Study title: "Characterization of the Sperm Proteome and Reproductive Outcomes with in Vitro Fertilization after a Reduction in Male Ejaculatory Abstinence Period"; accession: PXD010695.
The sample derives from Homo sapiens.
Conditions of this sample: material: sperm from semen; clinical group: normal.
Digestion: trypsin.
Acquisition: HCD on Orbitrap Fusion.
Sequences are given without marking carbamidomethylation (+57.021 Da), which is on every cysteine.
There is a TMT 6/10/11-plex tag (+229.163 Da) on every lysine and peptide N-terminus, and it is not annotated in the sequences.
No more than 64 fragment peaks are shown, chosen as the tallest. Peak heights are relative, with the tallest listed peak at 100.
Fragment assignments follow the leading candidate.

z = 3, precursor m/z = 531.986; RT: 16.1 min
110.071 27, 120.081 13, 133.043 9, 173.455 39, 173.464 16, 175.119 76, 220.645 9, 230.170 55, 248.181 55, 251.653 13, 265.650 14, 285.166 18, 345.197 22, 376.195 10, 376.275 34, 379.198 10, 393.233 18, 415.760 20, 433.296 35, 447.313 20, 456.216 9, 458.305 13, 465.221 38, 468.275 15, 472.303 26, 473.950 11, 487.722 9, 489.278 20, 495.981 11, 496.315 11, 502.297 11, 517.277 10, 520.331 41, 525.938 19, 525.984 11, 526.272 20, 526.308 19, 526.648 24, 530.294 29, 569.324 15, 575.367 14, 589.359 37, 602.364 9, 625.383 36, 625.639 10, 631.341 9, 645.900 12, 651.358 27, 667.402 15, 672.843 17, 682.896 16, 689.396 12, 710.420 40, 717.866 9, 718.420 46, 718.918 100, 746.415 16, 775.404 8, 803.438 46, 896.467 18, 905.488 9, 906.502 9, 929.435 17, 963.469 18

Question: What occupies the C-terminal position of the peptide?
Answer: Arginine, i.e. R.

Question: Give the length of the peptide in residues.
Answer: Length: 9 residues.

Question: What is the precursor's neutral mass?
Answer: Computed: 1592.936 Da. Method: (m/z − 1.00728) × 3.

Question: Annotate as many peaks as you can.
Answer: imm. H 110.071 | y1 175.119 | tag ion 230.170 | b1 345.197 | b3++ 415.760 | b4++ 472.303 | precursor-H2O+++ 525.984 | precursor-NH3+++ 526.308 | b6++ 589.359 | y8++ 625.383 | b7++ 645.900 | y5 651.358 | b8++ 710.420

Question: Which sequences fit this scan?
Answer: DQKLPHLER, probability 99%
Likely interfering peptide: YHTCGGSLLNSR, charge 3, m/z 531.94; its peaks: y3 376.195 | y4 489.278 | b2 530.294 | y5 602.364 | b3 631.341 | y6 689.396 | y7 746.415 | y8 803.438 | y9 963.469